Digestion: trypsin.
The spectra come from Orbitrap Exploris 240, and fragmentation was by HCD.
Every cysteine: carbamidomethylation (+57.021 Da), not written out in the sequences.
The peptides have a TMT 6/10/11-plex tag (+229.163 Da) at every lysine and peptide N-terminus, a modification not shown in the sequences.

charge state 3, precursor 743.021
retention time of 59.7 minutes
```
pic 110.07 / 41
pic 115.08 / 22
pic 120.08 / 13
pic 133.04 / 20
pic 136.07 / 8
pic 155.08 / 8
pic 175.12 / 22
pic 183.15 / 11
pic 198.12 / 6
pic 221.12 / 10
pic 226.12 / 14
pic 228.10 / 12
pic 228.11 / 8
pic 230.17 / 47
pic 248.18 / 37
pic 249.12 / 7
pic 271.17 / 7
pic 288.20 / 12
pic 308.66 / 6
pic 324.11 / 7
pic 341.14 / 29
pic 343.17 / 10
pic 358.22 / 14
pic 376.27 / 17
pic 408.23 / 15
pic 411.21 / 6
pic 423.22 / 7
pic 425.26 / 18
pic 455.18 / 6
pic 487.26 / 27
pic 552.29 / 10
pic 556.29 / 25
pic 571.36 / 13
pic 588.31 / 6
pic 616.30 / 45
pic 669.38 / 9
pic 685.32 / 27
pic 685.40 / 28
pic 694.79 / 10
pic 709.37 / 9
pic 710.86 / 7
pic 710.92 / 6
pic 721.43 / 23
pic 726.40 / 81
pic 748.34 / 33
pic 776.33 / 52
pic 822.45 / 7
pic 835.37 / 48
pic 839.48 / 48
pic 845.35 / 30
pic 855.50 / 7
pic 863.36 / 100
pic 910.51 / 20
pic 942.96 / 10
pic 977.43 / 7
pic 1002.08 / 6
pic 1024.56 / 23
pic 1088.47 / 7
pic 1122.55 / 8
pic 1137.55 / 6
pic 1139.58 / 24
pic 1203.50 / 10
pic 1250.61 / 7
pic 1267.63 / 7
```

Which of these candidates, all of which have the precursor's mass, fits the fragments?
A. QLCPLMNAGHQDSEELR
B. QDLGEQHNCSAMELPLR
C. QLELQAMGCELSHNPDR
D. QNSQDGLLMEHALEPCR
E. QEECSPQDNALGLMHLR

E, that is, QEECSPQDNALGLMHLR.

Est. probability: 0.99
Peak labels:
110.07: imm. H
133.04: imm. C(cam)
175.12: y1
198.12: internal-PQ-CO
226.12: internal-PQ
230.17: tag ion
271.17: y2-NH3
288.20: y2
341.14: internal-PQD
358.22: b1
408.23: y3-NH3
425.26: y3
455.18: internal-PQDN
487.26: b2
556.29: y4
588.31: a3
616.30: b3
669.38: y5
709.37: y6-NH3
726.40: y6
748.34: a4
776.33: b4
822.45: y7-NH3
835.37: a5
839.48: y7
845.35: b5-H2O
863.36: b5
910.51: y8
1024.56: y9
1088.47: b7
1122.55: y10-NH3
1139.58: y10
1203.50: b8
1250.61: y11-NH3
1267.63: y11